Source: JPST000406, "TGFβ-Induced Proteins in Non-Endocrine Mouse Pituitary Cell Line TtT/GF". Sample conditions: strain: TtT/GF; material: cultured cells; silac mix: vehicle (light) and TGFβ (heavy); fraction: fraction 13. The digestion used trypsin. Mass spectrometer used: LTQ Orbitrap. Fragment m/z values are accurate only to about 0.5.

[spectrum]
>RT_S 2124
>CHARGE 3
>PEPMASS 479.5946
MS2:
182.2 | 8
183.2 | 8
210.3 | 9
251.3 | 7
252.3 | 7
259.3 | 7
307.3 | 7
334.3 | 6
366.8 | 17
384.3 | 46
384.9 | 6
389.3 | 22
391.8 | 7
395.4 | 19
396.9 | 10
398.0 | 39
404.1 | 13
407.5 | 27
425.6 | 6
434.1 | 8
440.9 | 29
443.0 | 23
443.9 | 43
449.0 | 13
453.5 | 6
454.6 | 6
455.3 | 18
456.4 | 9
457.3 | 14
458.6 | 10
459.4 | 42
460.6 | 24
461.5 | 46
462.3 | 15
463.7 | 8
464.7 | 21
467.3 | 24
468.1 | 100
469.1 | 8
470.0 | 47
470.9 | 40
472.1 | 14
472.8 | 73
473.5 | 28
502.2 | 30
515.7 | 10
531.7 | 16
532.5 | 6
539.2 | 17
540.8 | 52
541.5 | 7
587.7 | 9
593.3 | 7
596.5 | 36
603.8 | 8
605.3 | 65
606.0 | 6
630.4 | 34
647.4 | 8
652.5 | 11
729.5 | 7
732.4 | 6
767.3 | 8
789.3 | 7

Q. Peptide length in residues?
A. The peptide has 12 residues.

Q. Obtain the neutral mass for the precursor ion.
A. Using (m/z − 1.00728) × 3, the mass is 1435.762 Da.

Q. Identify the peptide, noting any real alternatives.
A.
* QVEEALHQLHAR(+6), probability 0.99

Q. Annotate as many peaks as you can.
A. [(252.3, "y2"), (389.3, "y3"), (502.2, "y4"), (630.4, "y5"), (767.3, "y6"), (384.3, "y6++"), (440.9, "y7++"), (540.8, "y9++"), (605.3, "y10++"), (593.3, "b10++"), (539.2, "b5-H2O"), (459.4, "b8-H2O++"), (515.7, "b9-H2O++"), (404.1, "y10+++ or b7++"), (468.1, "b8++ or b4-H2O")]

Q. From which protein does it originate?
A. 26S proteasome non-ATPase regulatory subunit 9 (Psmd9, Q9CR00), residues 92 to 103.

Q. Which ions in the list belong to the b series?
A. b10.